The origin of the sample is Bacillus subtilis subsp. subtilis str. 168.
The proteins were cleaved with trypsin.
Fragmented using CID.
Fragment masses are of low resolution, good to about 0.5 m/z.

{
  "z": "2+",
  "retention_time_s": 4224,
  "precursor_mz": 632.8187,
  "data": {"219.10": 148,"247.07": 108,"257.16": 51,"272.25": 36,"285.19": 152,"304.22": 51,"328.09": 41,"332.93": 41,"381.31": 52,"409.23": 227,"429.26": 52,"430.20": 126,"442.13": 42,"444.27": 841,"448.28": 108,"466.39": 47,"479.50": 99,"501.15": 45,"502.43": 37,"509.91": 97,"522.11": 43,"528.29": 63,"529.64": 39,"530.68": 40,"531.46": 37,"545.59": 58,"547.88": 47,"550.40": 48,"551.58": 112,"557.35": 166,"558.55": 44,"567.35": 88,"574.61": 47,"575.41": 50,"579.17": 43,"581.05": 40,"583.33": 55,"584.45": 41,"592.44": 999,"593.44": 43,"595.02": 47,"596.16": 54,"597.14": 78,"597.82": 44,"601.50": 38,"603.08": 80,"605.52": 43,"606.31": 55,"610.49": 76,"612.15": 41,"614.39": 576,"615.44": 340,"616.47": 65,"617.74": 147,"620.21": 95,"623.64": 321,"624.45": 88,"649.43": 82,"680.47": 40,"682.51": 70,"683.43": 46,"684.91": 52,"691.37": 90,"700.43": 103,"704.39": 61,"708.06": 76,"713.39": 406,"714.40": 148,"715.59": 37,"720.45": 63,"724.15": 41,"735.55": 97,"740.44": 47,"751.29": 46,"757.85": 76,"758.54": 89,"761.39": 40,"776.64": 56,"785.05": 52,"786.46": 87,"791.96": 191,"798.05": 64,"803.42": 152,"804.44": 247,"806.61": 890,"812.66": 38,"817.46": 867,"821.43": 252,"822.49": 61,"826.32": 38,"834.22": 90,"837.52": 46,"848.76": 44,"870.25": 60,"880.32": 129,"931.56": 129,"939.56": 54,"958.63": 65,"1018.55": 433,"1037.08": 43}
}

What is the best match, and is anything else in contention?
FVSNPYLPGDR (very strong, 99%)

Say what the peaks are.
219.10 -> a2, 247.07 -> b2, 409.23 -> y7++, 430.20 -> b4-H2O, 444.27 -> y4, 448.28 -> b4, 509.91 -> y9++, 528.29 -> b5-NH3, 557.35 -> y5, 558.55 -> y5 13C, 623.64 -> p-H2O++, 691.37 -> b6-NH3, 720.45 -> y6, 803.42 -> b7-H2O, 804.44 -> b7-NH3, 817.46 -> y7, 821.43 -> b7, 822.49 -> b7 13C, 931.56 -> y8, 1018.55 -> y9

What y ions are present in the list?
y4, y5, y6, y7, y8 and y9.

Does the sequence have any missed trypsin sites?
No missed sites.

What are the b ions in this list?
b2, b4 and b7.